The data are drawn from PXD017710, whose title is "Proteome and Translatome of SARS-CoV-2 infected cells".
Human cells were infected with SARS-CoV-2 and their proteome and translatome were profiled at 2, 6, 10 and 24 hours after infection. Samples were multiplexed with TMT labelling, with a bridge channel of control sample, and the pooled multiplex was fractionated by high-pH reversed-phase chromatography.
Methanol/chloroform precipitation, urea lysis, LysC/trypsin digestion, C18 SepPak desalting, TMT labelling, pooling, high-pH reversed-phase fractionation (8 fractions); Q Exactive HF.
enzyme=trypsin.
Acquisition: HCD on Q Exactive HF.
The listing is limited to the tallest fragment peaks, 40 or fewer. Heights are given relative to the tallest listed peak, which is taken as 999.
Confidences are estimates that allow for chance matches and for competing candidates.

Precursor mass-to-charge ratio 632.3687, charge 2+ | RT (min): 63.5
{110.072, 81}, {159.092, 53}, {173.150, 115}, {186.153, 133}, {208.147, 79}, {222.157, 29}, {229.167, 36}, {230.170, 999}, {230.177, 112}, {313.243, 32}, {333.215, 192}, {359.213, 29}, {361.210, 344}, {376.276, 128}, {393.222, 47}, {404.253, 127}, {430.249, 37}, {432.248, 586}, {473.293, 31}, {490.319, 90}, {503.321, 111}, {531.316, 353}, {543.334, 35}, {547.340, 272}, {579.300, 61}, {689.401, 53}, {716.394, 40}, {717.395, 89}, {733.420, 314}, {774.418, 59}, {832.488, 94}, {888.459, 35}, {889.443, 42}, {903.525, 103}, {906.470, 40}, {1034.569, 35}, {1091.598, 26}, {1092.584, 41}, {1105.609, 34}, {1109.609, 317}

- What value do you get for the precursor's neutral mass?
  Applying (m/z − 1.00728) × 2 yields 1262.723 Da.

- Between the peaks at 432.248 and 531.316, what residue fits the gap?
  The difference is 99.068, which corresponds to valine (V), residue mass 99.068.

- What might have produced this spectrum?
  {"(+229.16)-MAVWGNK(+229.16)": "99%"}

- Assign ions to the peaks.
  376.28 y1+; 490.32 y2+; 547.34 y3+; 733.42 y4+; 832.49 y5+; 903.53 y6+; 361.21 b1+; 432.25 b2+; 531.32 b3+; 717.40 b4+; 774.42 b5+; 888.46 b6+; 473.29 y2-NH3+; 716.39 y4-NH3+; 333.22 a1+; 404.25 a2+; 503.32 a3+; 689.40 a4+; 159.09 imm. W; 230.17 tag ion

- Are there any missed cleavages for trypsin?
  No site was missed.

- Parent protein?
  Glutathione S-transferase Mu 1 (GSTM1, P09488), residues 212 to 218; number of other genes with the same peptide: 1.

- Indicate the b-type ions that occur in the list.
  b1, b2, b3, b4, b5 and b6.